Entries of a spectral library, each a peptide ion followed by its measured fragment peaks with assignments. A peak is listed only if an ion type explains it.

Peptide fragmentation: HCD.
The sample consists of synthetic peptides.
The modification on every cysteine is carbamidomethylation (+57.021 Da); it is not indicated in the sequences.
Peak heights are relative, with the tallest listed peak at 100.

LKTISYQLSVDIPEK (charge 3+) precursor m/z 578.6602
129.102 27 y1-H2O
136.076 13 Y immonium
187.108 10 y3++
201.123 7 internal-IS
242.186 13 b2
373.208 75 y3
379.161 7 internal-SYQ
394.214 8 y7++
408.735 7 b7-H2O++
417.740 30 b7++
450.756 7 y8++
456.318 8 b4
474.281 6 b8++
486.292 25 y4
505.780 9 y9-H2O++
543.350 8 b5
572.657 14 p-H2O+++
601.319 60 y5
700.388 42 y6
706.417 12 b6
787.420 100 y7
817.440 9 b7-NH3
834.472 39 b7
900.504 43 y8
947.557 8 b8
Confidence in the match: confident, 99%

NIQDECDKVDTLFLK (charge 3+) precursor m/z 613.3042
120.081 3 F immonium
129.102 5 y1-H2O
147.113 3 y1
200.139 57 a2
228.134 21 b2
260.197 2 y2
356.193 2 b3
407.266 2 y3
575.292 10 y14+++
607.631 14 p-NH3+++
619.826 2 y10++
621.401 2 y5
684.346 4 y11++
736.421 5 y6
741.861 24 y12++
796.885 15 y13-H2O++
797.378 32 y13-NH3++
805.890 100 y13++
862.441 3 y14++
Confidence in the match: confident, 99%

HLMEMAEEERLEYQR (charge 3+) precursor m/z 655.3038
110.071 14 H immonium
175.119 3 y1
223.155 18 a2
251.150 34 b2
364.181 4 b3-H2O
382.190 2 b3
432.738 2 y6++
466.241 3 y3
497.259 10 y7++
511.231 2 b4
561.781 4 y8++
626.301 1 y9++
649.301 11 p-H2O+++
661.819 3 y10++
708.368 1 y5
727.340 8 y11++
749.837 2 b12++
791.861 12 y12++
842.355 2 b7
848.870 1 y13-NH3++
857.382 100 y13++
913.924 38 y14++
971.394 2 b8
Confidence in the match: confident, 99%

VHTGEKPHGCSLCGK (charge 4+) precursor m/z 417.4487
110.071 22 H immonium
129.102 61 y1-H2O
133.043 14 C(cam) immonium
147.112 19 y1
204.134 18 y2
237.134 46 b2
296.156 11 b8+++
364.164 97 y3
392.682 15 y14++++
412.946 26 p-H2O++++
413.197 23 p-NH3++++
477.248 26 y4
477.555 37 y13+++
508.225 40 y9++
523.241 100 y14+++
564.277 16 y5
586.767 37 b11-H2O++
595.771 42 b11++
665.305 15 y12++
715.824 14 y13++
Confidence in the match: confident, 99%

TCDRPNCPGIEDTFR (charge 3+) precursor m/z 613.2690
133.043 7 C(cam) immonium
234.091 6 a2
262.085 18 b2
372.658 6 b6++
423.234 16 y3
444.160 6 b7-NH3++
452.673 68 b7++
467.735 81 y8++
520.705 8 b9-H2O++
521.199 9 b9-NH3++
529.710 49 b9++
533.213 9 b4
538.262 27 y4
547.750 12 y9++
586.252 19 b10++
607.265 9 p-H2O+++
607.597 13 p-NH3+++
649.294 6 y5-H2O
653.298 6 y11++
667.304 100 y5
731.348 9 y12++
744.309 19 b6
780.393 22 y6
788.862 75 y13++
837.410 34 y7
868.877 22 y14++
876.344 7 a7
904.339 36 b7
934.462 66 y8
1058.414 19 b9
Confidence in the match: confident, 99%